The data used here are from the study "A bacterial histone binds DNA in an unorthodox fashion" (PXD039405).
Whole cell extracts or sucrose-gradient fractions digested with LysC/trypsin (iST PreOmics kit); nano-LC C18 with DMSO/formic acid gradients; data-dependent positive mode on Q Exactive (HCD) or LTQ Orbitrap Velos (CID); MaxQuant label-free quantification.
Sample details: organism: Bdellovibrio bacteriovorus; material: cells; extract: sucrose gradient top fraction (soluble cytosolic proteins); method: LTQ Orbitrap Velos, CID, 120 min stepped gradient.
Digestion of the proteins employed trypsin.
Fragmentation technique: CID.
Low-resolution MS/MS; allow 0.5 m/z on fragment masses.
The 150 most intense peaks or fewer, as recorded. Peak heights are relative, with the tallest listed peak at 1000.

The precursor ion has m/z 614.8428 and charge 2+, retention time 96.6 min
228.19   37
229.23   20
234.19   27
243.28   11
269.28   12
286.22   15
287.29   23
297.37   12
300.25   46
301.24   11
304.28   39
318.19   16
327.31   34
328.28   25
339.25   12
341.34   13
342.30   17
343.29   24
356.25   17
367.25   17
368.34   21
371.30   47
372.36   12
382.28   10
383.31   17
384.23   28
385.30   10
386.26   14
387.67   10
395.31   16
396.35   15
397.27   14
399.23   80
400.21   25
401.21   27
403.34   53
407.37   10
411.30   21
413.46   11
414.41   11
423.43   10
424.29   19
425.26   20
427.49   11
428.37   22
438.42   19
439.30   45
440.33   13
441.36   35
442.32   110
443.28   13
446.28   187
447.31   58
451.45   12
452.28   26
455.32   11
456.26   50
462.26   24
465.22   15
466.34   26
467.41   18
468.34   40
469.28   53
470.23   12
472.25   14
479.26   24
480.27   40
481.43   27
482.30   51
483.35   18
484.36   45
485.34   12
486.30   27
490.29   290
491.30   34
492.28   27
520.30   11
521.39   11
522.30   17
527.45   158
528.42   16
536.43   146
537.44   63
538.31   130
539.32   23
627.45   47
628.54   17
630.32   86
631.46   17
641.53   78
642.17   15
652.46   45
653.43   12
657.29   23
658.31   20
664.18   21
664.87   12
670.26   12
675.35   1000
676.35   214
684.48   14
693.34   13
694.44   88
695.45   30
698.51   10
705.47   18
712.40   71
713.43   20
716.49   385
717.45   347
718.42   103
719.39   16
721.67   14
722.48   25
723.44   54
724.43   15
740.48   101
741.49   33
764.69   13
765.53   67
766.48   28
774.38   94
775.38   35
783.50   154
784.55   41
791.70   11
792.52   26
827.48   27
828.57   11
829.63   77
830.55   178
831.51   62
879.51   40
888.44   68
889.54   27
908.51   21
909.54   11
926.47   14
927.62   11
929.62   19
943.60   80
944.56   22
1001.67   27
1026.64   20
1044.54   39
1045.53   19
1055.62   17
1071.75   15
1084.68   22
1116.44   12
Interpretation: LADVISIAPDSK
Chance of being right: 99%
Next best: none close
Modifications: none; Elemental formula: C54H93N13O19; Theoretical neutral mass: 1227.6711 Da; Share of listed intensity explained: 26%; Organism: Bdellovibrio bacteriovorus; Neutral mass: 1227.671 Da
Ion assignments: 234.19 [y2] | 300.25 [b3] | 371.30 [a4] | 399.23 [b4] | 400.21 [b4 isotope] | 446.28 [y4] | 447.31 [y4 isotope] | 484.36 [a5] | 630.32 [y6] | 631.46 [y6 isotope] | 694.44 [b7-H2O] | 695.45 [b7-H2O isotope] | 712.40 [b7] | 713.43 [b7 isotope] | 717.45 [y7] | 718.42 [y7 isotope] | 765.53 [b8-H2O] | 766.48 [b8-H2O isotope] | 783.50 [b8] | 784.55 [b8 isotope] | 830.55 [y8] | 831.51 [y8 isotope] | 1044.54 [y10] | 1045.53 [y10 isotope]